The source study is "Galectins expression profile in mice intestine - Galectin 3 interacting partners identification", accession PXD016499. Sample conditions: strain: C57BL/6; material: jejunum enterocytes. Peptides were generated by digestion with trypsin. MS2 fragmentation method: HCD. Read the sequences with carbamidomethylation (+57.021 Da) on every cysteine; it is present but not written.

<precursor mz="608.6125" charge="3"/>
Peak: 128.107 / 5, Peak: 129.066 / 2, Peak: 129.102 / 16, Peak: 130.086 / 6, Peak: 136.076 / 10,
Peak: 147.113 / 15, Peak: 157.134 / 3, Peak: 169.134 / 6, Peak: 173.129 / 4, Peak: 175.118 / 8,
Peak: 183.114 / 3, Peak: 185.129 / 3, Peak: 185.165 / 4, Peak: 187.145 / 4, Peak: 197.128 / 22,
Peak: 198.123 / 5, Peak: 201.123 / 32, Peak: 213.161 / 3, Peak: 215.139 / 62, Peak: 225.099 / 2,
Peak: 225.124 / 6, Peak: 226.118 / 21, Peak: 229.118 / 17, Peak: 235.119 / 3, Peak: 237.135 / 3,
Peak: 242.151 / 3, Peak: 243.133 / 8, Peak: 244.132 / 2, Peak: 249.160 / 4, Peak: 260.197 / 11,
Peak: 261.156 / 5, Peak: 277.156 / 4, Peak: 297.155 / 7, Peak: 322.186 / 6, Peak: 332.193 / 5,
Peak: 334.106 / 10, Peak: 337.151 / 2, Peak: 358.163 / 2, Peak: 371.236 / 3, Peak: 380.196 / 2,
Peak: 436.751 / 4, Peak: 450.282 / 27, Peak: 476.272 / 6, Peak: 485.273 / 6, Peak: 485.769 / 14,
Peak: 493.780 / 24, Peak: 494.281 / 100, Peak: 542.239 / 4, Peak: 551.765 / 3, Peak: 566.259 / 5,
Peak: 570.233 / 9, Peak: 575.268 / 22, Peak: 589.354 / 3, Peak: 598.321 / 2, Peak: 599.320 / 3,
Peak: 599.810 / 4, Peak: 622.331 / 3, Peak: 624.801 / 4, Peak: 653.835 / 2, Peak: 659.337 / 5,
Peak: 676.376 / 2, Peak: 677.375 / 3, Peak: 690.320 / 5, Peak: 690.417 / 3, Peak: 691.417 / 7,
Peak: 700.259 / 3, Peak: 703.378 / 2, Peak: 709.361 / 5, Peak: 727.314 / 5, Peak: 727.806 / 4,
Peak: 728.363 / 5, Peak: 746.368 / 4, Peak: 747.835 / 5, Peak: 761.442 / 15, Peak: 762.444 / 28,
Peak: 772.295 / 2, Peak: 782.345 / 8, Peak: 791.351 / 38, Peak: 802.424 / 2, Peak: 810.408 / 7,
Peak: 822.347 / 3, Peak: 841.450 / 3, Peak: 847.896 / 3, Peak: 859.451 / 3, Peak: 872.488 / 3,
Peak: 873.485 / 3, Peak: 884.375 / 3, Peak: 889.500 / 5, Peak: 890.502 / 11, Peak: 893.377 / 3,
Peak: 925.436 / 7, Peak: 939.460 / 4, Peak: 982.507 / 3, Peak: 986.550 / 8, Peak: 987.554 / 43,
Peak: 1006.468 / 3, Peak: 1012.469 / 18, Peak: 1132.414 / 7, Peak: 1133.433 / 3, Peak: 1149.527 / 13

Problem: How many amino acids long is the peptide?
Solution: Its length is 16 residues.

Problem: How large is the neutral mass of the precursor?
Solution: The neutral mass is 1822.816 Da, from (m/z − 1.00728) × 3.

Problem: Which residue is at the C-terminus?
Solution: That is lysine (K).

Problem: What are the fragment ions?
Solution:
m/z 147.11: y1
m/z 450.28: y3
m/z 622.33: y5
m/z 709.36: y6
m/z 810.41: y7
m/z 925.44: y8
m/z 1012.47: y9
m/z 1149.53: y10
m/z 575.27: y10^2
m/z 624.80: y11^2
m/z 690.32: y12^2
m/z 747.84: y13^2
m/z 791.35: y14^2
m/z 847.90: y15^2
m/z 243.13: b2
m/z 129.10: y1-18
m/z 130.09: y1-17
m/z 566.26: y10-18^2
m/z 782.35: y14-18^2
m/z 225.12: b2-18
m/z 215.14: a2
m/z 334.11: internal-SDM

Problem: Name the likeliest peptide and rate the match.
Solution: (+42.01)-SLSDMVHSDTSGDFRK
Match confidence: 0.85

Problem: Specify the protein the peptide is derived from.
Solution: Annexin A13 (Anxa13, Q99JG3), residues 295 to 310.

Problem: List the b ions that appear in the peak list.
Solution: b2.

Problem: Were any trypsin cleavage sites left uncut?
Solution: 1 left uncut: after R15.